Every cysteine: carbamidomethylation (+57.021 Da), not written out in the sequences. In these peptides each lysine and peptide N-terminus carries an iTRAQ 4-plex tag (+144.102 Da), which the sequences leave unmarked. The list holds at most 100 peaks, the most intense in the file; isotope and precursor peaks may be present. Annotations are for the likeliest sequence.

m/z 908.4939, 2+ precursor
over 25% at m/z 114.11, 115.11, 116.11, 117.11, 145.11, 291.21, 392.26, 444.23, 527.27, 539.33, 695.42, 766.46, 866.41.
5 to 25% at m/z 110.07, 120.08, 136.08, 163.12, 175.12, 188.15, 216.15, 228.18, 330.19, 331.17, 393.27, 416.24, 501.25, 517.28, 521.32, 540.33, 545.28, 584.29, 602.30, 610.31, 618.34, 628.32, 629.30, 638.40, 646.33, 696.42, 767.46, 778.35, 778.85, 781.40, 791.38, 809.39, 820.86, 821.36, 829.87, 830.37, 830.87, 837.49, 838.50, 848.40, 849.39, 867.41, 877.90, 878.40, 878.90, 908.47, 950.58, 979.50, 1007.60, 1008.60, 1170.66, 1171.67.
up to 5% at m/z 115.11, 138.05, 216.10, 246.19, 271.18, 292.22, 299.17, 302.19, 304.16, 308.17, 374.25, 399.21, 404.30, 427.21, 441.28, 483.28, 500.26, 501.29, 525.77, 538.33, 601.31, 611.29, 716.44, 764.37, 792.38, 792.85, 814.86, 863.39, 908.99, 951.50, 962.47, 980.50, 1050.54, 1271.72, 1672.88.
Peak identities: 291.21 y1, 392.26 y2, 539.33 y3, 638.40 y4, 695.42 y5, 766.46 y6, 837.49 y7, 950.58 y8, 1007.60 y9, 1170.66 y10, 1271.72 y11, 216.15 b1, 330.19 b2, 444.23 b3, 545.28 b4, 646.33 b5, 809.39 b6, 866.41 b7, 979.50 b8, 1050.54 b9, 374.25 y2-H2O, 521.32 y3-H2O, 427.21 b3-NH3, 527.27 b4-H2O, 628.32 b5-H2O, 629.30 b5-NH3, 791.38 b6-H2O, 848.40 b7-H2O, 849.39 b7-NH3, 962.47 b8-NH3, 188.15 a1, 302.19 a2, 416.24 a3, 517.28 a4, 618.34 a5, 781.40 a6, 951.50 a8, 216.10 internal NT, 299.17 internal AAGV, 304.16 internal GVF, 120.08 immonium F, 136.08 immonium Y, 145.11 intact tag, 114.11 reporter ion, 115.11 reporter ion, 115.11 reporter ion, 116.11 reporter ion, 117.11 reporter ion, 292.22 y1+i, 393.27 y2+i, 540.33 y3+i, 696.42 y5+i, 767.46 y6+i, 838.50 y7+i, 867.41 b7+i, 980.50 b8+i, 1008.60 y9+i, 1171.67 y10+i
Possible peptides: {"ANNTTYGLAAGVFTK": "99%"}
Chemical formula: C76[13C]6H130N20[15N]2O24 | Calculated monoisotopic mass: 1814.9770 Da | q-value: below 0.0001 | Precursor neutral mass: 1814.973 Da | Order not fixed by the main ion series: none

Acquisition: The sample material stems from Mus musculus. Sample details: material: sperm; itraq mix: Cmtm4 knockout and wild type. The protease here was trypsin. For these measurements the instrument was Q Exactive.